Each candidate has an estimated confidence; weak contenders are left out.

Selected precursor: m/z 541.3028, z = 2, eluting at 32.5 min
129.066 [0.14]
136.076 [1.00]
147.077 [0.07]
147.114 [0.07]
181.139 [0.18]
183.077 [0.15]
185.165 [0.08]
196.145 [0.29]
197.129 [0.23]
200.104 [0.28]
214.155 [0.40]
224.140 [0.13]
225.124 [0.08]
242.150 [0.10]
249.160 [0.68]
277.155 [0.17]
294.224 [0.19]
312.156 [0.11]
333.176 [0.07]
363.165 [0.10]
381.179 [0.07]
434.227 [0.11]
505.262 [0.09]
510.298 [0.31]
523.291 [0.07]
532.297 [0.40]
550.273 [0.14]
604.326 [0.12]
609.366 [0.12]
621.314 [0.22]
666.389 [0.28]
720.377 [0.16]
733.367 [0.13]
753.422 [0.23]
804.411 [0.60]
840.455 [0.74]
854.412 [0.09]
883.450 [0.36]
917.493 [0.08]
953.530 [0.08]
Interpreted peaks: 181.14: y1 +R(+6), 294.22: y2 +I, 510.30: y4 +SE, 609.37: y5 +V, 666.39: y6 +G, 753.42: y7 +S, 840.46: y8 +S, 953.53: y9 +L, 242.15: b2 +QL, 224.14: b2-H2O, 225.12: b2-NH3, 312.16: b3-NH3, 883.45: b9-H2O, 214.16: a2, 532.30: parent-H2O++
Candidates:
- QLSSGVSEIR(+6)	firm, 99%
Mods: a heavy SILAC label on R10
Chemical formula: C38[13C]6H78N14O17
Monoisotopic mass: 1080.5871 Da
Mass error: +3.7 ppm
Protein's organism: Homo sapiens
Precursor neutral mass: 1080.591 Da
Order not shown by the fragments: S7-E8

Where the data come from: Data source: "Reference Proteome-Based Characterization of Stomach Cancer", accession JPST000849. Organism of origin: Homo sapiens. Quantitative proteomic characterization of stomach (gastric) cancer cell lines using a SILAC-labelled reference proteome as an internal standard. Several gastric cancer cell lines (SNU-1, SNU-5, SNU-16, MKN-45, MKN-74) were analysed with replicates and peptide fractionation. Gastric cancer cell lysates mixed with a heavy SILAC-labelled reference proteome, digested, peptides fractionated, and fractions analysed by LC-MS/MS on a Q Exactive. The sample: strain: MKN-74; material: cells; health: stomach cancer; fraction: fraction 7. Proteins were proteolysed with trypsin. Note that the data were acquired on Q Exactive with HCD fragmentation.